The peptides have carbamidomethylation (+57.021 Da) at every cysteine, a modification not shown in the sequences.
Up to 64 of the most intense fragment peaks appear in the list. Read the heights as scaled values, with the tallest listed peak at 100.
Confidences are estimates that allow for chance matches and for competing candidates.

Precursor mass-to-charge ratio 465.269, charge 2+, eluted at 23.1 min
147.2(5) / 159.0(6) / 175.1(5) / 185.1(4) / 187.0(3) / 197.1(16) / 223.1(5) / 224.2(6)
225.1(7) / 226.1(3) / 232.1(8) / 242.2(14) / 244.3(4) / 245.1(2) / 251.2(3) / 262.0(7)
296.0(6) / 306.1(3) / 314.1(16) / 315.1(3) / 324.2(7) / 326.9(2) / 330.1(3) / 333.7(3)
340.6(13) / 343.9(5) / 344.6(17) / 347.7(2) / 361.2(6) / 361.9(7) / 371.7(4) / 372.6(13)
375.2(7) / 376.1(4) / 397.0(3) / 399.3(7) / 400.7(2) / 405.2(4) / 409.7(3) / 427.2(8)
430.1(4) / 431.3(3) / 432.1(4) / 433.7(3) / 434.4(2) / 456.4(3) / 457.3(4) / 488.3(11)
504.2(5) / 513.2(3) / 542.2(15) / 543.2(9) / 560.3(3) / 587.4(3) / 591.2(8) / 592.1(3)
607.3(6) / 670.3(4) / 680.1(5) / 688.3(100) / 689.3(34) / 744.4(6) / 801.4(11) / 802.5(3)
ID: KIPSEIDK 99%
Elemental formula: C41H72N10O14; Calculated mass: 928.5229 Da; Taxon: Filifactor alocis; Residues the ladder does not order: none
Fragment assignments:
147.2	y1
224.2	b2-H2O
225.1	b2-NH3
242.2	b2
245.1	y2-NH3
262.0	y2
344.6	y6++
375.2	y3
504.2	y4
591.2	y5
592.1	y5 isotope
670.3	y6-H2O
688.3	y6
689.3	y6 isotope
801.4	y7
802.5	y7 isotope

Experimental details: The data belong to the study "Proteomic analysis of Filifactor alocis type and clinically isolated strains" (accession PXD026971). The biological material was derived from Filifactor alocis. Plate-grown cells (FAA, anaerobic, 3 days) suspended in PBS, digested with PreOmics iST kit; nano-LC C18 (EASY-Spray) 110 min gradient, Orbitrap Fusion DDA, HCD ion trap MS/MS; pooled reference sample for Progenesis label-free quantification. Sample conditions: material: cells; medium: fastidious anaerobe agar; time: 3 days; extract: tryptic digest (PreOmics iST). The protease here was trypsin. Peptides were fragmented with HCD and the spectra were recorded on Orbitrap Fusion. Fragment m/z values are accurate only to about 0.5.